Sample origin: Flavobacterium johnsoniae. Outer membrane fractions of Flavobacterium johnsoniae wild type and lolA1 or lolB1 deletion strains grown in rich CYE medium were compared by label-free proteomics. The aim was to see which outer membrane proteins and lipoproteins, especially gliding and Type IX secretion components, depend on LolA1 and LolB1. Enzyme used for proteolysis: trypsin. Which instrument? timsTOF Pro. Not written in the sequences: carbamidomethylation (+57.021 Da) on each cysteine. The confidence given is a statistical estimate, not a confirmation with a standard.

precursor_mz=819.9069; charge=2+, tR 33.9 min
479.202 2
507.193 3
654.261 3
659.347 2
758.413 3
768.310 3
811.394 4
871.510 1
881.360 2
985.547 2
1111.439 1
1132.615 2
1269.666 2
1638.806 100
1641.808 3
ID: [Gln->pyro-Glu]-QSGNHFNIVENQLR - fairly high
Modifications: cyclisation to pyroglutamate on the N-terminus | Monoisotopic mass: 1637.7910 Da | Share of listed intensity explained: 95% | Bond coverage: 6 of 13 | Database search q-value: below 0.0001 | Protein's organism: Flavobacterium johnsoniae | Precursor neutral mass: 1637.799 Da
Peak annotations:
mz,ion
1638.806,precursor
811.394,precursor-NH3^2
758.413,y6
768.310,b7
507.193,b5
654.261,b6
985.547,y8
1269.666,y10
659.347,y5
1132.615,y9
479.202,a5
871.510,y7